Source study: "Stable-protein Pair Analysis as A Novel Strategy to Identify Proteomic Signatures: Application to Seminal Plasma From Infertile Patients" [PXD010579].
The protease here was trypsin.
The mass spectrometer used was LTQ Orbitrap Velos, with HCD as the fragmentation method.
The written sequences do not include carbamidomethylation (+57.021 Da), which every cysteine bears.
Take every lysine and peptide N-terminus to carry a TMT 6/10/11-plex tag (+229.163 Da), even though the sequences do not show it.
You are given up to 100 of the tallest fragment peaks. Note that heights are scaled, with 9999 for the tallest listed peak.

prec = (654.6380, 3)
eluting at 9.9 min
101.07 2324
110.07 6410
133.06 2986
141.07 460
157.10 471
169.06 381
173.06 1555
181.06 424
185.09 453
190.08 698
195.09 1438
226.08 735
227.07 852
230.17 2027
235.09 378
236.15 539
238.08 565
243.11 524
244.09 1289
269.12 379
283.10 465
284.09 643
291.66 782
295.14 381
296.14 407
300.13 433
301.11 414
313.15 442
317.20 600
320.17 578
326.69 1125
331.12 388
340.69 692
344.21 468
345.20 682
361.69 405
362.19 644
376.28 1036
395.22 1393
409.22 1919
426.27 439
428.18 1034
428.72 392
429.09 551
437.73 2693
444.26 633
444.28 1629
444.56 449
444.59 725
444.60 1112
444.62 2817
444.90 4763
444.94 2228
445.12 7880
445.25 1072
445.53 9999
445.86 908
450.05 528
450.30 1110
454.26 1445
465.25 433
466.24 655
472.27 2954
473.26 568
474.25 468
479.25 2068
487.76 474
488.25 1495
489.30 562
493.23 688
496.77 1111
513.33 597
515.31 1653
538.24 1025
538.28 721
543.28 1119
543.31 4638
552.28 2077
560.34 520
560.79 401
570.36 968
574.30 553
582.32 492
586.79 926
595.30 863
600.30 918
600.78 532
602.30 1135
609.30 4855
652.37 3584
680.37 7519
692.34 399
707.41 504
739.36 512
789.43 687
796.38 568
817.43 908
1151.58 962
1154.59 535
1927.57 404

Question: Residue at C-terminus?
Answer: N (asparagine).

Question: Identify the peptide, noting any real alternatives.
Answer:
1. GGQAHHGTQNPSQDQGN (0.99)

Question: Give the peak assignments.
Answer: {"101.07": "immonium Q", "110.07": "immonium H", "133.06": "y1", "173.06": "y2-NH3", "190.08": "y2", "230.17": "intact tag", "295.14": "int. PSQ-H2O", "296.14": "int. HGT", "300.13": "y3-H2O", "301.11": "y3-NH3", "313.15": "int. PSQ", "331.12": "int. SQD", "340.69": "b5++", "344.21": "b2", "409.22": "b6++", "428.18": "int. PSQD", "428.72": "b7-H2O++", "437.73": "b7++", "444.28": "a3", "454.26": "b3-H2O", "472.27": "b3", "479.25": "b8-H2O++", "488.25": "b8++", "515.31": "a4", "543.28": "b9-H2O++", "543.31": "b4", "552.28": "b9++", "600.30": "b10-H2O++", "600.78": "b10-NH3++", "609.30": "b10++", "652.37": "a5", "680.37": "b5", "692.34": "b12-H2O++", "789.43": "a6", "817.43": "b6"}

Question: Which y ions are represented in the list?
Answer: y1 and y2.

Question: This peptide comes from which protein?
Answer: Semenogelin-2 (SEMG2, Q02383), residues 132 to 148.

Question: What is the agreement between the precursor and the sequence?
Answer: The theoretical m/z is 654.6386, which gives an error of -0.9 ppm.